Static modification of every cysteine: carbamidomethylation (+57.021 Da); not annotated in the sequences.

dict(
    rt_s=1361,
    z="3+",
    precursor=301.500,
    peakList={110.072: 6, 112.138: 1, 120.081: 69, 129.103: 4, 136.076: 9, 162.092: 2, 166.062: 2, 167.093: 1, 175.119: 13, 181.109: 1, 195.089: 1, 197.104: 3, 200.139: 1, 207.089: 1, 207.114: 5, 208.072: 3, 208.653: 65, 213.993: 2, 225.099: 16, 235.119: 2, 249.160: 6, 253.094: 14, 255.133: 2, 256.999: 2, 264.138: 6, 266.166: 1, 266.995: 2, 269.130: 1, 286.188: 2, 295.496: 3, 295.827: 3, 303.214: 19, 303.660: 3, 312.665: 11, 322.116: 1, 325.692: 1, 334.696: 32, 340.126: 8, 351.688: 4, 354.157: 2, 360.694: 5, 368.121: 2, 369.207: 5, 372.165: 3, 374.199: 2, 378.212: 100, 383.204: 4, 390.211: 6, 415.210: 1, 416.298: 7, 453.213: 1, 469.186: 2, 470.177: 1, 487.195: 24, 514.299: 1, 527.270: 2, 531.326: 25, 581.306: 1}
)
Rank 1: FSHDLKR
Confidence in the match: near certain
Alternatives: -
Formula: C40H63N13O11
Matched intensity: 83%
Backbone bonds with an ion: 6 of 6
Taxon: Homo sapiens
Precursor neutral mass: 901.478 Da
Order not fixed by the main ion series: none
Fragment matches: {"y6^2": 378.212, "immonium F": 120.081, "y3^2": 208.653, "y5^2": 334.696, "y4": 531.326, "b4": 487.195, "y2": 303.214, "int SH": 225.099, "int HD": 253.094, "y1": 175.119, "int SHD": 340.126, "y3": 416.298, "immonium H": 110.072, "y6-18^2": 369.207, "a2": 207.114, "prec-18^3": 295.496, "b3": 372.165, "prec-17^3": 295.827, "int SH-28": 197.104, "b4-18": 469.186, "b3-18": 354.157, "y2-17": 286.188, "int SHD-18": 322.116, "y4^2": 266.166, "int SHDL": 453.213, "y5-18^2": 325.692, "y4-17": 514.299, "y3-17^2": 200.139, "int SH-18": 207.089}

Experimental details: Organism of origin: Homo sapiens. Proteins were digested with trypsin. Fragmentation technique: HCD.